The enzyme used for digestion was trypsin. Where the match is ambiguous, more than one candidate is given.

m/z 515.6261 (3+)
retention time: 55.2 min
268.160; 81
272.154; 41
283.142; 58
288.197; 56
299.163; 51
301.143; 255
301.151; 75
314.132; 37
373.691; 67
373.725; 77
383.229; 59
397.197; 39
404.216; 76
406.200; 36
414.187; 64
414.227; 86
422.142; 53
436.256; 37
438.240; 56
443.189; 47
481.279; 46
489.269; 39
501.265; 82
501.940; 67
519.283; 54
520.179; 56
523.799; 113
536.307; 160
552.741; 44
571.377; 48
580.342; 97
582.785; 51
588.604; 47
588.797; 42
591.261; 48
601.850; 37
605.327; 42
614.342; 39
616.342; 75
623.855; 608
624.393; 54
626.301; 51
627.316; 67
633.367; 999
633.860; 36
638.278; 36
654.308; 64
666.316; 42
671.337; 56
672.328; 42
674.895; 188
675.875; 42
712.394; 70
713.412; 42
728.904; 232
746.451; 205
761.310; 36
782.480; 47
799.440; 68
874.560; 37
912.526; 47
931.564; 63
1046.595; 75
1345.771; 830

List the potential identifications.
1. AQVSLDGKIPFTLR [0.99]

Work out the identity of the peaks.
633.367 y5; 1345.771 y12; 623.855 y11 2+; 728.904 y13-NH3 2+; 746.451 y6; 536.307 y4; 523.799 y9 2+; 580.342 y10 2+; 373.725 y6 2+; 301.151 int DGK; 616.342 y5-NH3; 1046.595 y9; 799.440 b8; 654.308 b7-NH3; 931.564 y8; 288.197 y2; 671.337 b7; 519.283 y4-NH3; 912.526 b9; 481.279 b5-H2O; 874.560 y7